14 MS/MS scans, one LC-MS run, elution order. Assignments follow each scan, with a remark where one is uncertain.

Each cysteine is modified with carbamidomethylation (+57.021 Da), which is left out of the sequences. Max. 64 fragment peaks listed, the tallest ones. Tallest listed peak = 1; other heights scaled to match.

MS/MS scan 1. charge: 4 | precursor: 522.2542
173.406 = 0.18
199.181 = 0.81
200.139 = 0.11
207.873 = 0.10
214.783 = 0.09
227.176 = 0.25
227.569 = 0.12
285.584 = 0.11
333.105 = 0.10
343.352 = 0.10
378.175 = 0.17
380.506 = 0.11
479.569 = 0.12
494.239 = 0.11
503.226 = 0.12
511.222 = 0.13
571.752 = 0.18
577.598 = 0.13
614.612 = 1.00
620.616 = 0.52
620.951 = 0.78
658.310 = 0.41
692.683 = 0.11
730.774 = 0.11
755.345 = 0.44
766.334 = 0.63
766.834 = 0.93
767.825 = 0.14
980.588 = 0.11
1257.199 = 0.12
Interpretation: LIEAKPYEHSYPHCWR 0.90
Elemental formula: C96H136N26O25S; Order taken from the database: A4-K5, P6-E8, S10-Y11, P12-R16
Fragment matches: y5 at 755.35, y5^2+ at 378.18, y7^2+ +SY at 503.23, y8^2+ +H at 571.75, y11^2+ +PYE at 766.33, y11^3+ at 511.22, y13^3+ +AK at 577.60, y14^3+ +E at 620.62, y15^3+ +I at 658.31, b2 +LI at 227.18, a2 at 199.18, internal AK at 200.14, y14^3+ 13C at 620.95, y11^2+ 13C at 766.83

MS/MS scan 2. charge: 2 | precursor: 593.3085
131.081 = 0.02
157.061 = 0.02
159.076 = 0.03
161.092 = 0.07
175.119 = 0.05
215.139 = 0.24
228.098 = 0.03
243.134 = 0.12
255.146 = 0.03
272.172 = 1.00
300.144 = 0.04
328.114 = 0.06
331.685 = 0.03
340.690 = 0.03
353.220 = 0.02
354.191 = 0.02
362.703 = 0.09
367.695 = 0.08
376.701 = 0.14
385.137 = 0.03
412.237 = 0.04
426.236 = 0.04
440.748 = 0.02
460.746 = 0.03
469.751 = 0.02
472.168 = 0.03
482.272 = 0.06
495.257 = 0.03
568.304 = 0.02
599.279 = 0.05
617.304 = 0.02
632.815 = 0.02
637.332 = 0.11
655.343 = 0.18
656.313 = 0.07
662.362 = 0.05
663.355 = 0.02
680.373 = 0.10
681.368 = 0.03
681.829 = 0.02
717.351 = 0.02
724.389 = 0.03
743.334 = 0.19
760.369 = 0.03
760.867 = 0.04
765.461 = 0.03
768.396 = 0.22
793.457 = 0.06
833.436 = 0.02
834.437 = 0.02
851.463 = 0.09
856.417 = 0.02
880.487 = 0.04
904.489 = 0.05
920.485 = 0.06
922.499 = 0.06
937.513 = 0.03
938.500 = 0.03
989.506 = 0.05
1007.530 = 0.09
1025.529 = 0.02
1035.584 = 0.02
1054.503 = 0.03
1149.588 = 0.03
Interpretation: APALTNSPVSSAA 0.98
Elemental formula: C50H84N14O19; Order taken from the database: A1-L4, T5-N6, P8-V9
Fragment matches: y2 +AA at 161.09, b4 at 353.22, b6 +TN at 568.30, b7 +S at 655.34, b9 +PV at 851.46, b10 +S at 938.50, b11 +S at 1025.53, b7-18 at 637.33, b9-17 at 834.44, b10-18 at 920.49, b11-18 at 1007.53

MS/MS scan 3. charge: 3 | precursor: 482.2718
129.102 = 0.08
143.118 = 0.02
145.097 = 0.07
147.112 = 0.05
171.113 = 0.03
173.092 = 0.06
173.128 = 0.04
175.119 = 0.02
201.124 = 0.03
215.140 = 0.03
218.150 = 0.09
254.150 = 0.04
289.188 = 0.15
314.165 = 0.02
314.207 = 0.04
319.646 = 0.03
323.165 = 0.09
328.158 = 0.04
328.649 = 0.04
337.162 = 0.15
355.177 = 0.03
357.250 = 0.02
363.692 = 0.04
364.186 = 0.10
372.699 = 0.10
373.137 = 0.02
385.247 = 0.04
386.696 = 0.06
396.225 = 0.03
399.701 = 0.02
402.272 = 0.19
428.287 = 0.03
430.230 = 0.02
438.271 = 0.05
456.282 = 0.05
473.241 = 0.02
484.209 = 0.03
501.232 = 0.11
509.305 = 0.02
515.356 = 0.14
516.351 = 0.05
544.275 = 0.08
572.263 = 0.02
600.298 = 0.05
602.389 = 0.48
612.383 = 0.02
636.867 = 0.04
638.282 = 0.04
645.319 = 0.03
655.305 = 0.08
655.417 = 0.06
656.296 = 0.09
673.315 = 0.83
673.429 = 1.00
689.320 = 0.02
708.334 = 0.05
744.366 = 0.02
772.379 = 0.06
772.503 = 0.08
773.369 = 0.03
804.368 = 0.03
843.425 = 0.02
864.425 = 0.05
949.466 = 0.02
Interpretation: TAKENQ[Deamidated]VASLLAAK 0.95
Elemental formula: C62H109N17O22; Order taken from the database: T1-A2, K3-E4
Fragment matches: y1 +K at 147.11, y2 +A at 218.15, y3 +A at 289.19, y3^2+ at 145.10, y4 +L at 402.27, y5 +L at 515.36, y6 +S at 602.39, y7 +A at 673.43, y8 +V at 772.50, y12^2+ at 636.87, b2 +TA at 173.09, b4 +KE at 430.23, b5 +N at 544.28, b6 +Q[Deamidated] at 673.32, b6^2+ at 337.16, b7 +V at 772.38, b7^2+ at 386.70, b8 +A at 843.43, y1-18 at 129.10, y2-17 at 201.12, y4-17 at 385.25, y7-18 at 655.42, b6-18 at 655.31, b6-17 at 656.30, b6-18^2+ at 328.16, b6-17^2+ at 328.65, a6 at 645.32, internal VA-28 at 143.12, internal VA at 171.11, internal SLL at 314.21, internal ENQ[Deamidated] at 373.14, internal KENQ[Deamidated] at 501.23

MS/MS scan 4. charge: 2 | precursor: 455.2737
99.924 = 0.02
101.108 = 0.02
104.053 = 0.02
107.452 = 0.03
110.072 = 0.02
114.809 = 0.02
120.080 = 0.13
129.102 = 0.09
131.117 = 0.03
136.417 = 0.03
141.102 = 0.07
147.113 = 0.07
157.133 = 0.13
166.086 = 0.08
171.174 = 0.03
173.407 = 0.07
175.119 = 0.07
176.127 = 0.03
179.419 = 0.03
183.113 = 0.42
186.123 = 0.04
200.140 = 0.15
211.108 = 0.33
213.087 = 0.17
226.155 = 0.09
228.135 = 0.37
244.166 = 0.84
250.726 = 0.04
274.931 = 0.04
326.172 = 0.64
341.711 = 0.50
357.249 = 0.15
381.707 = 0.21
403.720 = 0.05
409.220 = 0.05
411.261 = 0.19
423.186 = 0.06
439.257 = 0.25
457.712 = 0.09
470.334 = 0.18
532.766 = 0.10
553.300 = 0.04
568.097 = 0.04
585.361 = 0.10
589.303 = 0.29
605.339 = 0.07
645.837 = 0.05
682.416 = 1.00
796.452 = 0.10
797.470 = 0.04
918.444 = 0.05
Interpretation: LNPDLLPK 0.99
Elemental formula: C42H72N10O12; Order taken from the database: none
Fragment matches: y1 +K at 147.11, y2 +P at 244.17, y3 +L at 357.25, y4 +L at 470.33, y5 +D at 585.36, y6 +P at 682.42, y6^2+ at 341.71, y7 +N at 796.45, b2 +LN at 228.14, b5 +PDL at 553.30, y1-18 at 129.10, y2-18 at 226.16, b2-17 at 211.11, b4-17 at 423.19, a2 at 200.14, internal PD at 213.09, internal PDL at 326.17, internal PDLL at 439.26, imm. K at 101.11

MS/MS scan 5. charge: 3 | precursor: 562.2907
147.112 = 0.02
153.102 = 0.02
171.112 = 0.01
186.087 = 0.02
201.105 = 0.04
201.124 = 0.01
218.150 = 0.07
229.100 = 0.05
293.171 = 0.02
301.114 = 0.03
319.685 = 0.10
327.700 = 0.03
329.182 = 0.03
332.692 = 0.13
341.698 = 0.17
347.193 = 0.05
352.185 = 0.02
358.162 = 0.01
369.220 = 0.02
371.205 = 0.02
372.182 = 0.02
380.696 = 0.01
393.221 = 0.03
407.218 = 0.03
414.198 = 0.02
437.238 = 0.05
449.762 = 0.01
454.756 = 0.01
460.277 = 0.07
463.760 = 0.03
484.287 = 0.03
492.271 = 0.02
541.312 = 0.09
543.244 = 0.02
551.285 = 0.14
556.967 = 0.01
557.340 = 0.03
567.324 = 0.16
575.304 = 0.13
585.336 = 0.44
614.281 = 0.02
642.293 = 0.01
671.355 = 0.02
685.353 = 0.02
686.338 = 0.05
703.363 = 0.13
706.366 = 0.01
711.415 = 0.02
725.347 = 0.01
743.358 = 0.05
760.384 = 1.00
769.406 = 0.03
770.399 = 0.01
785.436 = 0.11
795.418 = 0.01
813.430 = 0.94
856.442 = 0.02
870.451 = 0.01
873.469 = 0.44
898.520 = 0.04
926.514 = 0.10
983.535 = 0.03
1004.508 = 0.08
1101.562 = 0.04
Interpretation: unknown

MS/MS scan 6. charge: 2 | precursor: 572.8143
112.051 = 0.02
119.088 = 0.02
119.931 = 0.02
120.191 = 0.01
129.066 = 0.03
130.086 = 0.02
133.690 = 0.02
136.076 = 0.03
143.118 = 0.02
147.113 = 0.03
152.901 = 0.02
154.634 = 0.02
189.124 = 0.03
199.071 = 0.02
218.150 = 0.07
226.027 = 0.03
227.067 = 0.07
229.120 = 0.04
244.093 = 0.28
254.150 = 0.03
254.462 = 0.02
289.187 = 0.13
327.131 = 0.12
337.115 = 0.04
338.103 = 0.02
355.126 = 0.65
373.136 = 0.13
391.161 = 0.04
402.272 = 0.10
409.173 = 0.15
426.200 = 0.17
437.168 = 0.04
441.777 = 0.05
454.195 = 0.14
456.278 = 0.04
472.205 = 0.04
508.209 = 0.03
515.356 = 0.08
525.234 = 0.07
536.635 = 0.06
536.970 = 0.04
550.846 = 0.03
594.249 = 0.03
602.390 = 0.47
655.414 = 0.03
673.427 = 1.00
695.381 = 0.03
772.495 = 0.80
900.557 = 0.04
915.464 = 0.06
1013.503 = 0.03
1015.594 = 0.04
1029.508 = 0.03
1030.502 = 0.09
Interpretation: EN[Deamidated]QVASLLAAK 0.70 or ENQ[Deamidated]VASLLAAK 0.30
Same sequence; the site is what is uncertain.
Fragment matches for the first candidate: y1 +K at 147.11, y2 +A at 218.15, y3 +A at 289.19, y4 +L at 402.27, y5 +L at 515.36, y6 +S at 602.39, y7 +A at 673.43, y8 +V at 772.50, y9 +Q at 900.56, b3 +EN[Deamidated]Q at 373.14, b4 +V at 472.21, y1-17 at 130.09, y7-18 at 655.41, y9-18^2+ at 441.78, b2-18 at 227.07, b3-18 at 355.13, b4-18 at 454.20, b5-18 at 525.23, internal N[Deamidated]Q at 244.09

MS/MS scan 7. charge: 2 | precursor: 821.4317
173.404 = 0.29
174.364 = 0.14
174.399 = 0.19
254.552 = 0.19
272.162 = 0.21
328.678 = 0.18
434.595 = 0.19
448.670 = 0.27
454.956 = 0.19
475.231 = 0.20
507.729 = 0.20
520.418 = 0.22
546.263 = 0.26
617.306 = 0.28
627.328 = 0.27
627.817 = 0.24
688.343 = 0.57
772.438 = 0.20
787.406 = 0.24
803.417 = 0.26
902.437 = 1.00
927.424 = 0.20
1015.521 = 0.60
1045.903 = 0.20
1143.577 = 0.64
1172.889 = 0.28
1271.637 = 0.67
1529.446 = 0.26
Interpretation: ASIVQQIDVAAAN[Deamidated]GQR 0.65 or ASIVQQIDVAAANGQ[Deamidated]R 0.30
Same sequence; the site is what is uncertain.
Fragment matches for the first candidate: y4 at 475.23, y5 +A at 546.26, y6 +A at 617.31, y7 +A at 688.34, y8 +V at 787.41, y9 +D at 902.44, y10 +I at 1015.52, y11 +Q at 1143.58, y12 +Q at 1271.64, b3 +ASI at 272.16, y12-18^2+ at 627.33, y12-17^2+ at 627.82

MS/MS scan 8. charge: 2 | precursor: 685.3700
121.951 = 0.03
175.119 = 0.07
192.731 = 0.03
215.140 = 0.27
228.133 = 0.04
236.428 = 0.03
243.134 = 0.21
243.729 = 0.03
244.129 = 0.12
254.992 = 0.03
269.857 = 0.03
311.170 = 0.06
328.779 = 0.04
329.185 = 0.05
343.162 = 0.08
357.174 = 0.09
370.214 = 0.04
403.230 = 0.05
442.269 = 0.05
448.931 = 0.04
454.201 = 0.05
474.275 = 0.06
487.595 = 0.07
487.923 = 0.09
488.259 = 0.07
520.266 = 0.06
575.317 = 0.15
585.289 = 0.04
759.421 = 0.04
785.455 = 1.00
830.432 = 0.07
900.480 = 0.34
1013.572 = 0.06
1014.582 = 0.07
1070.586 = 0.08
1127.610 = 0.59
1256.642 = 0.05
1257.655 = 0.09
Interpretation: IEGGLDPITAVER 0.99
Elemental formula: C59H100N16O21; Order taken from the database: P7-I8, V11-E12
Fragment matches: y1 +R at 175.12, y3 +VE at 403.23, y4 +A at 474.28, y5 +T at 575.32, y7 +PI at 785.46, y8 +D at 900.48, y9 +L at 1013.57, y10 +G at 1070.59, y11 +G at 1127.61, y12 +E at 1256.64, b2 +IE at 243.13, b4 +GG at 357.17, b6 +LD at 585.29, a2 at 215.14, a4 at 329.19, internal GGL at 228.13, internal GGLD at 343.16, y9 13C at 1014.58

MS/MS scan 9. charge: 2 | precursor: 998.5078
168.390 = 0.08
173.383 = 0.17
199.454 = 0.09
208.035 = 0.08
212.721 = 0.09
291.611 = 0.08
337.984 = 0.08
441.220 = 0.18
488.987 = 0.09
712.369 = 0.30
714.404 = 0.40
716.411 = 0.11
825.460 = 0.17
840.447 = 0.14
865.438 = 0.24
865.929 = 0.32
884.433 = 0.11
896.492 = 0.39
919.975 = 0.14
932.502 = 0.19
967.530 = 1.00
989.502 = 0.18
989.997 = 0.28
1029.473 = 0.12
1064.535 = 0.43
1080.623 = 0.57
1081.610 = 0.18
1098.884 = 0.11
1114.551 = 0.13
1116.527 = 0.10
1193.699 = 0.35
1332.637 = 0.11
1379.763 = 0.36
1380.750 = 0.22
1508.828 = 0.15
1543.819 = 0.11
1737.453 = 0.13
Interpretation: ASASGNQ[Deamidated]GELIAAITAVHER 0.85 or ASASGN[Deamidated]QGELIAAITAVHER 0.10
Same sequence; the site is what is uncertain.
Elemental formula: C83H138N26O31; Order taken from the database: A1-S4, G5-N6, G8-E9, T15-V17, H18-R20
Fragment matches for the first candidate: y3 +HER at 441.22, y6 +TAV at 712.37, y7 +I at 825.46, y8 +A at 896.49, y9 +A at 967.53, y10 +I at 1080.62, y11 +L at 1193.70, y13 +GE at 1379.76, y14 +Q[Deamidated] at 1508.83, y16^2+ +GN at 840.45, b11 at 1029.47, prec-18^2+ at 989.50, prec-17^2+ at 990.00

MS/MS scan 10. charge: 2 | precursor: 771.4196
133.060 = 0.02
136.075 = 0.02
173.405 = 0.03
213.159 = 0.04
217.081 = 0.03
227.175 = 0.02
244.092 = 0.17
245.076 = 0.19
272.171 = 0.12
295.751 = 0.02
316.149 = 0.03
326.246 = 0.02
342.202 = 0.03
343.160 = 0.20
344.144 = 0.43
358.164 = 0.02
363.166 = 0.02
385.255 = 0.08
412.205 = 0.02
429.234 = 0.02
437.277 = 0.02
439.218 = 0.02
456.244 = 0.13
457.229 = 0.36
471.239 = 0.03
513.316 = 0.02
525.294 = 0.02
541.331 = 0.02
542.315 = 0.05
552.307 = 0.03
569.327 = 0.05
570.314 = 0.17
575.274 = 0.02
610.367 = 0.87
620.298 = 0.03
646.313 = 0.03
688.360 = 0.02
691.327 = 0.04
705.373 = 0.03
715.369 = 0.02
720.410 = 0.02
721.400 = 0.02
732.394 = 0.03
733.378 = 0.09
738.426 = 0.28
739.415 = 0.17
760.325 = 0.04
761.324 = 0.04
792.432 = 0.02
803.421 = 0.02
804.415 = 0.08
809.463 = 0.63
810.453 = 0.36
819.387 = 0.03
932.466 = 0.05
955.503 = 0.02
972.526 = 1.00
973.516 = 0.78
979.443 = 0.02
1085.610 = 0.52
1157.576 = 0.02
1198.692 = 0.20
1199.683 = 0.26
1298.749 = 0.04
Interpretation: DQ[Deamidated]VLLYAQPGALPR 0.85
Elemental formula: C70H112N18O21; Order taken from the database: D1-Q2, G10-A11, P13-R14
Fragment matches: y2 +PR at 272.17, y3 +L at 385.26, y5 +GA at 513.32, y6 +P at 610.37, y7 +Q at 738.43, y8 +A at 809.46, y9 +Y at 972.53, y10 +L at 1085.61, y11 +L at 1198.69, b2 +DQ[Deamidated] at 245.08, b3 +V at 344.14, b4 +L at 457.23, b5 +L at 570.31, b6 +Y at 733.38, b7 +A at 804.42, b8 +Q at 932.47, b11 +PGA at 1157.58, y7-17 at 721.40, y8-17 at 792.43, y9-17 at 955.50, b4-18 at 439.22, b5-18 at 552.31, b6-18 at 715.37, a2 at 217.08, a3 at 316.15, a4 at 429.23, a5 at 542.32, internal VL at 213.16, internal LL at 227.18, internal VLL at 326.25, internal Q[Deamidated]VL at 342.20, internal YAQ at 363.17, imm. Y at 136.08

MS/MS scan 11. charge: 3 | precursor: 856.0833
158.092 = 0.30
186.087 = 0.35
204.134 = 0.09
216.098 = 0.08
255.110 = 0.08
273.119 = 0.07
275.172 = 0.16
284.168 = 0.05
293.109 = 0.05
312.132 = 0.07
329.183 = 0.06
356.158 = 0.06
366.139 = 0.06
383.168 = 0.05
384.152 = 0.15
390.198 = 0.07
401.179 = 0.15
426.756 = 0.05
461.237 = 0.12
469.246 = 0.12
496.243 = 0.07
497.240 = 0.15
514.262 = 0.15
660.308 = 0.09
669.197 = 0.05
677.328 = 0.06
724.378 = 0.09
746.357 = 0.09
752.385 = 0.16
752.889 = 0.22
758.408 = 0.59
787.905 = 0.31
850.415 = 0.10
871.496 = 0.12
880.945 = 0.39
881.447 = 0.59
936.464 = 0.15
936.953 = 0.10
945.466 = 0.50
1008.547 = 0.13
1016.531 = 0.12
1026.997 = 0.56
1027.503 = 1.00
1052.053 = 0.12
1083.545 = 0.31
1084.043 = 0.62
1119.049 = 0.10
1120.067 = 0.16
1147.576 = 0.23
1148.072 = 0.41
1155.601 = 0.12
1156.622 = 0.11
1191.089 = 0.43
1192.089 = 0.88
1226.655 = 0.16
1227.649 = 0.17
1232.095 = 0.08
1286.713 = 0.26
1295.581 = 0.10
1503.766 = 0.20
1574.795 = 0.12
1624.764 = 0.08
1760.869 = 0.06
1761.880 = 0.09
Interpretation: NASGALYEWAGGYAFHLPTVADAGK 0.99
Elemental formula: C118H168N30O35; Order taken from the database: N1-A2, G11-Y13, A14-F15, P18-V20, G24-K25
Fragment matches: y2 +GK at 204.13, y3 +A at 275.17, y4 +D at 390.20, y5 +A at 461.24, y8 +PTV at 758.41, y9 +L at 871.50, y10 +H at 1008.55, y12 +AF at 1226.66, y15 +GGY at 1503.77, y15^2+ at 752.39, y16 +A at 1574.80, y16^2+ at 787.91, y17 +W at 1760.87, y17^2+ at 880.95, y18^2+ +E at 945.47, y19^2+ +Y at 1027.00, y20^2+ +L at 1083.55, y21^2+ +A at 1119.05, y22^2+ +G at 1147.58, y23^2+ +S at 1191.09, b2 +NA at 186.09, b3 +S at 273.12, b5 +GA at 401.18, b6 +L at 514.26, b7 +Y at 677.33, y18-18^2+ at 936.46, y18-17^2+ at 936.95, b3-18 at 255.11, b4-18 at 312.13, b5-18 at 383.17, b5-17 at 384.15, b6-17 at 497.24, b7-17 at 660.31, a2 at 158.09, prec-17^3+ at 850.42, internal ASG at 216.10, internal SGAL at 329.18, y15^2+ 13C at 752.89, y17^2+ 13C at 881.45, y19^2+ 13C at 1027.50, y20^2+ 13C at 1084.04, y22^2+ 13C at 1148.07, y12 13C at 1227.65, y17 13C at 1761.88

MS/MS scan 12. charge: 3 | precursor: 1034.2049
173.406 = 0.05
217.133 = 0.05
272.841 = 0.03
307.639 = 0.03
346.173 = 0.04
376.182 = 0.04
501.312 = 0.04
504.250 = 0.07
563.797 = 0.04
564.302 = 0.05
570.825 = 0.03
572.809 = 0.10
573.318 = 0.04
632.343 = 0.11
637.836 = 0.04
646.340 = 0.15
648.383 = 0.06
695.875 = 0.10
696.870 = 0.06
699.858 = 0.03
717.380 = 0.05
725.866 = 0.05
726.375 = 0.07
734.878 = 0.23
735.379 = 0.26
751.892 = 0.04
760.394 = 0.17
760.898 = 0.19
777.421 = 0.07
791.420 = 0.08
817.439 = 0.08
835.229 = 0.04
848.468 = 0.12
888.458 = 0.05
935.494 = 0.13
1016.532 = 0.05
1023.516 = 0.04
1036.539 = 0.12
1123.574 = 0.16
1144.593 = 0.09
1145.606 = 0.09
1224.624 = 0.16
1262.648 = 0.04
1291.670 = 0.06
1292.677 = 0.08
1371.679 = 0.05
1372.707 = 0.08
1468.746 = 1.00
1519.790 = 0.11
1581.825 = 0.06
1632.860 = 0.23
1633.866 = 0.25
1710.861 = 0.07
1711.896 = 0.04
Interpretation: YSGPVKPSLSQFVELPFTSTSAEFNVLR 0.99
Elemental formula: C143H218N34O43; Order taken from the database: Y1-V5, P7-S10, N25-R28
Fragment matches: y4 at 501.31, y5 +F at 648.38, y6 +E at 777.42, y7 +A at 848.47, y8 +S at 935.49, y9 +T at 1036.54, y10 +S at 1123.57, y11 +T at 1224.62, y12 +F at 1371.68, y13 +P at 1468.75, y13^2+ at 734.88, y14 +L at 1581.83, y14^2+ at 791.42, y15 +E at 1710.86, b5 at 504.25, b6 +K at 632.34, b10 at 1016.53, b11 +Q at 1144.59, b11^2+ at 572.81, b12 +F at 1291.67, b12^2+ at 646.34, b13^2+ +V at 695.88, b14 +E at 1519.79, b14^2+ at 760.39, b15 +L at 1632.86, y13-18^2+ at 725.87, y13-17^2+ at 726.38, b11-18^2+ at 563.80, b12-17^2+ at 637.84, b13-18 at 1372.71, b14-17^2+ at 751.89, b16-18 at 1711.90, b11-18^2+ 13C at 564.30, y13^2+ 13C at 735.38, b14^2+ 13C at 760.90, b11 13C at 1145.61, b12 13C at 1292.68, b15 13C at 1633.87

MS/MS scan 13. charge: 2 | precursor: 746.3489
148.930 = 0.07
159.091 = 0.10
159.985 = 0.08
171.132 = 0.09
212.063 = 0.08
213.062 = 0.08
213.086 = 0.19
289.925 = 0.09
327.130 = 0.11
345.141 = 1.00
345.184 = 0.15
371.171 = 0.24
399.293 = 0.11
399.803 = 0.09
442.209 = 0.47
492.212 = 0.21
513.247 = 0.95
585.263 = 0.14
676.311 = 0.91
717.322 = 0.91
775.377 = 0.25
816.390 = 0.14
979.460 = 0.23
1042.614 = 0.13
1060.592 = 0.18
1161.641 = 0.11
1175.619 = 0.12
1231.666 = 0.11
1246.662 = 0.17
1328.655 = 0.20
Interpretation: none found

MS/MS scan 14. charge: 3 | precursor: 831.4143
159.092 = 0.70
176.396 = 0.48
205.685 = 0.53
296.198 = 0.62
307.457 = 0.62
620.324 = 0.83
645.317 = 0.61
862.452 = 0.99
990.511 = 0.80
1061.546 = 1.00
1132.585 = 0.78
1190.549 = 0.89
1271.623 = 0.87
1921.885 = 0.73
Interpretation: ITVPNNYSDWVAAAQEISSELGK 0.90
Elemental formula: C110H170N28O38; Order taken from the database: I1-W10, V11-A12, E16-I17, S18-K23
Fragment matches: y6 at 620.32, y8 +EI at 862.45, y9 +Q at 990.51, y10 +A at 1061.55, y11 +A at 1132.59, b10 at 1190.55, b3-18 at 296.20, imm. W at 159.09

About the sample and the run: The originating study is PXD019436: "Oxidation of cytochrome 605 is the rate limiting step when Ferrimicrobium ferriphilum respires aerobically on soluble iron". Taxonomy: Ferrimicrobium acidiphilum DSM 19497. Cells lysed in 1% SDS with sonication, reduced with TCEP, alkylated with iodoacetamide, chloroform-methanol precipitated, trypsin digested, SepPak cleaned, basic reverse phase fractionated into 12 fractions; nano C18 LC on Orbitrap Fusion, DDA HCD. Proteins were proteolysed with trypsin. Acquired on Orbitrap Fusion with HCD.